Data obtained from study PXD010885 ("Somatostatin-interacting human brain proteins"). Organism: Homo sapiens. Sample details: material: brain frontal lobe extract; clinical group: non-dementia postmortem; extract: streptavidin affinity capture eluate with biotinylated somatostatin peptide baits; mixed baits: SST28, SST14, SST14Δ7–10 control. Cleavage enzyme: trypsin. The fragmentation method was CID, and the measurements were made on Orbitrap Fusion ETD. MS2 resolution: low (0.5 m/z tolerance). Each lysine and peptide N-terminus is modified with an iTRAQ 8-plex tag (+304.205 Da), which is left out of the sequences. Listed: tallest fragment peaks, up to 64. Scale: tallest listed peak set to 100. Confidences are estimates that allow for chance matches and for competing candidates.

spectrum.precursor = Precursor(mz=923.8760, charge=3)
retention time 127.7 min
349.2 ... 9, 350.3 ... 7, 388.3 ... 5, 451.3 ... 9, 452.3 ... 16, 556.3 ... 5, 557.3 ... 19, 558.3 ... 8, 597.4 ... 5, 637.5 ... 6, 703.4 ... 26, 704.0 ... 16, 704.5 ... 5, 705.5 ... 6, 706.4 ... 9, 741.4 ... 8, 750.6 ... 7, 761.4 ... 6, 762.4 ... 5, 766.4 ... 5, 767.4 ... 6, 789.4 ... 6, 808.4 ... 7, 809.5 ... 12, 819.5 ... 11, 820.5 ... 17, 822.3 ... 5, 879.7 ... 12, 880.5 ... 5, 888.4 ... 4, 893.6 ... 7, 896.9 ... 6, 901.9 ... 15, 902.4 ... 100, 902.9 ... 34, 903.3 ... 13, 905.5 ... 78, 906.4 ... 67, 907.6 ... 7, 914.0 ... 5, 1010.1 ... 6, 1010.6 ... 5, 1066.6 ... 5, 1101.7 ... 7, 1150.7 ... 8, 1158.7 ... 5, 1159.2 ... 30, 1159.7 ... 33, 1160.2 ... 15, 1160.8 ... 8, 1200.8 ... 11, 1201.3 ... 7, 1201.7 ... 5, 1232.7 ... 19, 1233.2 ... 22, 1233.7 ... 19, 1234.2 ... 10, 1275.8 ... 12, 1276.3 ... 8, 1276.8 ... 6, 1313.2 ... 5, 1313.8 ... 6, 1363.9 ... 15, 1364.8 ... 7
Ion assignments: 451.3 y1, 452.3 b1, 597.4 b5(2+), 637.5 y3, 703.4 b7(2+), 750.6 y4, 761.4 b4, 879.7 y5, 880.5 y5 13C, 1010.1 b12(2+), 1066.6 b13(2+), 1159.2 y15(2+), 1232.7 y8-H2O, 1363.9 y9, 1364.8 y9 13C
Best hit: M[Oxidation]PVIKPDIANWELSVK picked at isotope +1 (0.90)
PTMs: oxidation on M1
Chemical formula: C106[13C]21H210N29[15N]3O33S
Calculated monoisotopic mass: 2767.6074 Da
Backbone bonds with an ion: 8 of 15
Taxon: Homo sapiens
Residues whose order the peaks leave open: P2-I4, P6-D7, I8-W11, S14-V15